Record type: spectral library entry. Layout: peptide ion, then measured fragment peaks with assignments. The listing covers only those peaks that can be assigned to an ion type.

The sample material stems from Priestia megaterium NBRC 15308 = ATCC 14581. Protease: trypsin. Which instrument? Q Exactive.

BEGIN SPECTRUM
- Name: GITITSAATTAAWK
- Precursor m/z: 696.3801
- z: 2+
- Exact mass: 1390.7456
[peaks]
129.10	5 [y1-H2O]
130.09	11 [y1-NH3]
143.12	74 [a2]
147.11	14 [y1]
159.08	3 [SA internal]
159.09	13 [immonium W]
171.11	44 [b2]
173.09	3 [AT internal]
187.14	62 [IT-CO internal]
197.13	12 [IT-H2O internal]
215.14	25 [IT internal]
244.13	3 [AAT internal]
254.15	100 [b3-H2O]
258.12	4 [AW internal]
272.16	56 [b3]
333.19	27 [y2]
345.18	4 [AATT internal]
367.23	9 [b4-H2O]
404.23	17 [y3]
475.27	11 [y4]
495.26	3 [y10-H2O++]
576.31	10 [y5]
677.36	15 [y6]
748.40	19 [y7]
819.44	11 [y8]
906.47	18 [y9]
1007.51	23 [y10]
END SPECTRUM
ID confidence: secure, 99%